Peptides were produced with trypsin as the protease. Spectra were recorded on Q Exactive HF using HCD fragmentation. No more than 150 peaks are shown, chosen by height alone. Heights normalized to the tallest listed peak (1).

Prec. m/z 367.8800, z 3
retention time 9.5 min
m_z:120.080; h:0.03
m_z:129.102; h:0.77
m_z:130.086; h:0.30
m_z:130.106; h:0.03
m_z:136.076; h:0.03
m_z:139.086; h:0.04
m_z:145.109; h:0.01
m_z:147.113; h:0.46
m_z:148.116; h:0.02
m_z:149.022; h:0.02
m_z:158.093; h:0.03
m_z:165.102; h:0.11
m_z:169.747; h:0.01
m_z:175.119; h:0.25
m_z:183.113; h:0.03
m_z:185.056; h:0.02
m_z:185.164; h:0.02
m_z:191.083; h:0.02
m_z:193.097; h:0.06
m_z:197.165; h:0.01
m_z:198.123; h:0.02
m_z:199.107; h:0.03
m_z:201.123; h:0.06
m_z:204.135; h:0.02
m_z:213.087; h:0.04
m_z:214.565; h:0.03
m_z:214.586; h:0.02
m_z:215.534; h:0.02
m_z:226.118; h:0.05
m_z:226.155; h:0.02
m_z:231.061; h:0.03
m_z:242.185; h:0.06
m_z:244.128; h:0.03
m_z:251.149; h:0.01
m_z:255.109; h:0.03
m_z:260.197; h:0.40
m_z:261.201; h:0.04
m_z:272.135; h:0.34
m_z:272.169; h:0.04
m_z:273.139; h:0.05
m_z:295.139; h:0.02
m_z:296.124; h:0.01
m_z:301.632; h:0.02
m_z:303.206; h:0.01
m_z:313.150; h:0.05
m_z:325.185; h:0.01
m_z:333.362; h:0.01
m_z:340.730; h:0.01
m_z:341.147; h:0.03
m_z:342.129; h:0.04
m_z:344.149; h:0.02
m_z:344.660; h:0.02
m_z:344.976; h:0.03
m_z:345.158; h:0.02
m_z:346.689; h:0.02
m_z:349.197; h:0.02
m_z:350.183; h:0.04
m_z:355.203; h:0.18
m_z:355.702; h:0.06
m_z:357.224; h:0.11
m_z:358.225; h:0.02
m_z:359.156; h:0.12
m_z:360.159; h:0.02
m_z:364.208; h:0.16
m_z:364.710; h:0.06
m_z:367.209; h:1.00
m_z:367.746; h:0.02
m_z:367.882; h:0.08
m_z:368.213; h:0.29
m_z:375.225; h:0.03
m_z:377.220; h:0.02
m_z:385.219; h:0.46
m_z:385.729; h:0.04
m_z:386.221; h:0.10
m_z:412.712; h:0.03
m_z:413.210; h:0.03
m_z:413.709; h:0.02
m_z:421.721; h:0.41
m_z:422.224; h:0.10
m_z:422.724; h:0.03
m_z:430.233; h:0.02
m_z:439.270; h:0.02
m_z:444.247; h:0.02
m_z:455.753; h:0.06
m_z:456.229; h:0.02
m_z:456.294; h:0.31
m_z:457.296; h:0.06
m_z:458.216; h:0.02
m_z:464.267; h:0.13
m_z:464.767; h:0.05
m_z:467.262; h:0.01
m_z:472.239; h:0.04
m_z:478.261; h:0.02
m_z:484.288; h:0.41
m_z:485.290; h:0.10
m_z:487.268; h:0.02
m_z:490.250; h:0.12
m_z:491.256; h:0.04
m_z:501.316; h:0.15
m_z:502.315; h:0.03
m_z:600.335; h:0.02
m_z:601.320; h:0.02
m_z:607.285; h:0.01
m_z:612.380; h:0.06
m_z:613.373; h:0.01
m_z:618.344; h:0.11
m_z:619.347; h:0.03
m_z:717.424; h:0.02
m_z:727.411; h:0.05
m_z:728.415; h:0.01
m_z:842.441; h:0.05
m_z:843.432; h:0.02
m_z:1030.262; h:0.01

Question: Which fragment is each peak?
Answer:
- 147.11: y1 +K
- 260.20: y2 +I
- 375.23: y3 +D
- 490.25: y4 +D
- 618.34: y5 +K
- 272.14: b2 +RD
- 385.22: b3 +L
- 484.29: b4 +V
- 612.38: b5 +K
- 727.41: b6 +D
- 364.21: b6²⁺
- 842.44: b7 +D
- 421.72: b7²⁺
- 478.26: b8²⁺ +I
- 129.10: y1-H2O
- 130.09: y1-NH3
- 242.19: y2-H2O
- 472.24: y4-H2O
- 600.34: y5-H2O
- 601.32: y5-NH3
- 255.11: b2-NH3
- 467.26: b4-NH3
- 355.20: b6-H2O²⁺
- 412.71: b7-H2O²⁺
- 413.21: b7-NH3²⁺
- 357.22: a3
- 456.29: a4
- 367.88: parent³⁺
- 231.06: int(DD)
- 244.13: int(KD)
- 359.16: int(KDD)
- 130.11: y1-H2O+i
- 148.12: y1+i
- 261.20: y2+i
- 273.14: b2+i
- 355.70: b6-H2O²⁺+i
- 358.23: a3+i
- 360.16: int(KDD)+i
- 364.71: b6²⁺+i
- 386.22: b3+i
- 413.71: b7-NH3²⁺+i
- 422.22: b7²⁺+i
- 422.72: b7²⁺+2i
- 457.30: a4+i
- 485.29: b4+i
- 491.26: y4+i
- 619.35: y5+i
- 728.42: b6+i

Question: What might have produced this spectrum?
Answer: RDLVKDDIK
Confidence: near certain

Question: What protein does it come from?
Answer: Pyruvate dehydrogenase protein X component, mitochondrial (Pdhx, Q8BKZ9), residues 317 to 325.